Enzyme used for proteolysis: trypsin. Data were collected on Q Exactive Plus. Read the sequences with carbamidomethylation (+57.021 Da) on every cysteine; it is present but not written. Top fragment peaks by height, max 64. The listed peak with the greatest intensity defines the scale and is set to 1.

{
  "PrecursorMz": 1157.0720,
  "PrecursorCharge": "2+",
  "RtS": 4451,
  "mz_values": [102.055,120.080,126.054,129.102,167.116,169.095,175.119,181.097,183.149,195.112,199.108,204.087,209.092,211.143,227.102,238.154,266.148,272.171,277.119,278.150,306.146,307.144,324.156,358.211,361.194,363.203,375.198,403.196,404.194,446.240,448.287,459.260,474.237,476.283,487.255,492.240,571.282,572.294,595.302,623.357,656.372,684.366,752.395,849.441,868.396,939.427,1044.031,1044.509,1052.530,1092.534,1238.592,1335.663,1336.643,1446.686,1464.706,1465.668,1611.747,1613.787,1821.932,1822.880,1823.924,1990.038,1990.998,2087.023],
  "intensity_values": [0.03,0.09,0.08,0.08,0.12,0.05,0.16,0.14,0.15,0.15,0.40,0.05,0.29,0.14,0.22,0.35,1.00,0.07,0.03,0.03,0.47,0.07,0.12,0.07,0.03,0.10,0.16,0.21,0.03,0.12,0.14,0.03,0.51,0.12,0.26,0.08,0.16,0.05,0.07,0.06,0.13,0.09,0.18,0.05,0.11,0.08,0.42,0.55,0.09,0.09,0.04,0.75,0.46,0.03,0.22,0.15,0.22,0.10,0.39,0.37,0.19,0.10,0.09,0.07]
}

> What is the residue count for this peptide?
Residue count: 20.

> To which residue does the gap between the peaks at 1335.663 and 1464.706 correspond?
The spacing comes out at 129.043. That corresponds to glutamate (E), residue mass 129.043.

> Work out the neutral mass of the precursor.
2312.129 Da, from (m/z − 1.00728) × 2.

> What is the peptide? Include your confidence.
EPPPAPLFEPGELASWSFWR
Probability correct: 99%

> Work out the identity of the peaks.
int PPA = 266.15 | y11 = 1335.66 | b5-H2O = 474.24 | b3-H2O = 306.15 | y18^2 = 1044.03 | a2 = 199.11 | b2-H2O = 209.09 | int PLFE = 487.26 | y12 = 1464.71 | y13 = 1611.75 | b2 = 227.10 | b4-H2O = 403.20 | y1 = 175.12 | b6-H2O = 571.28 | int PP = 195.11 | int PL-CO = 183.15 | int PL = 211.14 | int PPAPL = 476.28 | b3 = 324.16 | int PP-CO = 167.12 | y6 = 868.40 | int PPPA = 363.20 | y8 = 1052.53 | b7-H2O = 684.37 | y19^2 = 1092.53 | F immonium = 120.08 | b5 = 492.24 | y4 = 595.30 | int PLF = 358.21 | y18 = 2087.02 | int PPAPLF = 623.36 | b8 = 849.44 | int PA = 169.10 | y10 = 1238.59 | a1 = 102.06 | y2 = 361.19 | y12-H2O = 1446.69 | int FE = 277.12

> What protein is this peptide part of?
Aquaporin PIP1-2 (PIP1-2, Q06611), residues 33 to 52; it is shared, with other genes numbering 2.